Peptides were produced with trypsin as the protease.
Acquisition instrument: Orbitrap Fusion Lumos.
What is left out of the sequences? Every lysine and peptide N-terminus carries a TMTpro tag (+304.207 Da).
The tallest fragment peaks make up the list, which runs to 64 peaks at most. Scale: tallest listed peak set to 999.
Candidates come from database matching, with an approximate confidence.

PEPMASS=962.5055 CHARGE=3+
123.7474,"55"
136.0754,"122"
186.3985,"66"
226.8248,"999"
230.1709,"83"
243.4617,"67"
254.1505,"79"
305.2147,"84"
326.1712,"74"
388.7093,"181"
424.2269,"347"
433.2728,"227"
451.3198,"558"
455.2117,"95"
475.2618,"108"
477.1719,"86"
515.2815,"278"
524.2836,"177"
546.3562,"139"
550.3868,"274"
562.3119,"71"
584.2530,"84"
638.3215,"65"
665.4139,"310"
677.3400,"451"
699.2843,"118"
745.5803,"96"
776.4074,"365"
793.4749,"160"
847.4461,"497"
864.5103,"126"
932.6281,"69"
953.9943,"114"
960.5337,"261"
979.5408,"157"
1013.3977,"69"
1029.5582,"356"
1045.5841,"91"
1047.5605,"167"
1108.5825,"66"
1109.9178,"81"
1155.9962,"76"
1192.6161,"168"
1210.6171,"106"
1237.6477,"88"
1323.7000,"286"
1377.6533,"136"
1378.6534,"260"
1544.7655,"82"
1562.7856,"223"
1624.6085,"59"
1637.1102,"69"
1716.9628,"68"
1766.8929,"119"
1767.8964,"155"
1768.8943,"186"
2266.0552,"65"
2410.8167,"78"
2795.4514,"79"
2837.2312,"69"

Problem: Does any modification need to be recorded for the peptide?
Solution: No, none to report.

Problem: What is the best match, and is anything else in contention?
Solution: EGADVAISYLPVEEEDAQDVK (high, 99%)

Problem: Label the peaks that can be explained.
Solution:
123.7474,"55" ?
136.0754,"122" Y immonium
186.3985,"66" ?
226.8248,"999" ?
230.1709,"83" ?
243.4617,"67" ?
254.1505,"79" ?
305.2147,"84" intact tag
326.1712,"74" int. PVE
388.7093,"181" ?
424.2269,"347" ?
433.2728,"227" ?
451.3198,"558" y1
455.2117,"95" int. PVEE
475.2618,"108" ?
477.1719,"86" ?
515.2815,"278" ?
524.2836,"177" ?
546.3562,"139" ?
550.3868,"274" y2
562.3119,"71" b3
584.2530,"84" int. PVEEE
638.3215,"65" ?
665.4139,"310" y3
677.3400,"451" b4
699.2843,"118" int. PVEEED
745.5803,"96" ?
776.4074,"365" b5
793.4749,"160" y4
847.4461,"497" b6
864.5103,"126" y5
932.6281,"69" ?
953.9943,"114" ?
960.5337,"261" b7
979.5408,"157" y6
1013.3977,"69" ?
1029.5582,"356" b8-H2O
1045.5841,"91" ?
1047.5605,"167" b8
1108.5825,"66" y7
1109.9178,"81" ?
1155.9962,"76" ?
1192.6161,"168" b9-H2O
1210.6171,"106" b9
1237.6477,"88" ?
1323.7000,"286" b10
1377.6533,"136" ?
1378.6534,"260" ?
1544.7655,"82" y11-H2O
1562.7856,"223" y11
1624.6085,"59" ?
1637.1102,"69" ?
1716.9628,"68" ?
1766.8929,"119" ?
1767.8964,"155" ?
1768.8943,"186" ?
2266.0552,"65" ?
2410.8167,"78" ?
2795.4514,"79" ?
2837.2312,"69" ?

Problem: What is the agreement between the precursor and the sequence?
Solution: Calculated m/z 962.5019 implies an error of +3.7 ppm.

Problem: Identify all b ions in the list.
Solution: b3, b4, b5, b6, b7, b8, b9 and b10.